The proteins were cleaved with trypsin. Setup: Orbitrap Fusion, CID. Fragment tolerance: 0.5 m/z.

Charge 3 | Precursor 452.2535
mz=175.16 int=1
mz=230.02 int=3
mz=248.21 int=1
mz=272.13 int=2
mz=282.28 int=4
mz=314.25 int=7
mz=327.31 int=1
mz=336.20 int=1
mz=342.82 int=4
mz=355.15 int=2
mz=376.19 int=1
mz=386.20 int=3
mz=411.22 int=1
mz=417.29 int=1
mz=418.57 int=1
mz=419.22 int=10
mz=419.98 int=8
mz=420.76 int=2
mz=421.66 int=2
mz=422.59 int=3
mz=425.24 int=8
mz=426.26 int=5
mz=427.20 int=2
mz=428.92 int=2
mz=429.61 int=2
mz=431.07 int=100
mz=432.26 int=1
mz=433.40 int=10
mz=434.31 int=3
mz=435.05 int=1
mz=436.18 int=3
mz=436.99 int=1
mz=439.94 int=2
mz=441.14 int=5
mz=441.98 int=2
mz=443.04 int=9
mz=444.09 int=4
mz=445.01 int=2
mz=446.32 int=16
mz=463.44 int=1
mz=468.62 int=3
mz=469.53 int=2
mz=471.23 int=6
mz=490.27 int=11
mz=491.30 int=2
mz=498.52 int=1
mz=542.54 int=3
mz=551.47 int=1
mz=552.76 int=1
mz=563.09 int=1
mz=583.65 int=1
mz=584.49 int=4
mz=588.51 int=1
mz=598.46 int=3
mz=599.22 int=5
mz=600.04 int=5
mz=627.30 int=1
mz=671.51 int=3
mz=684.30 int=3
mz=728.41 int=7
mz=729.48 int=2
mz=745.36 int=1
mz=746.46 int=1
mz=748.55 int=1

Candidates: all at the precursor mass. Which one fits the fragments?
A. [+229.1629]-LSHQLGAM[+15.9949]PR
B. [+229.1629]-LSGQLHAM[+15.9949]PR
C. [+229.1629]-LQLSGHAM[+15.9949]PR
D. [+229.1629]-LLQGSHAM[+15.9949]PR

[+229.1629]-LQLSGHAM[+15.9949]PR, candidate C. Matched b and y ions per candidate: 9 for A, 13 for B, 17 for C and 13 for D.

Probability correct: 99%
Fragment matches: {"y2": 272.13, "y5^2": 314.25, "y6^2": 342.82, "y7^2": 386.20, "y3": 419.22, "b6^2": 433.40, "y8^2": 443.04, "parent-H2O^3": 446.32, "b2": 471.23, "y4": 490.27, "y4+i": 491.30, "b3": 584.49, "b4": 671.51, "y6": 684.30, "b5": 728.41, "b5+i": 729.48}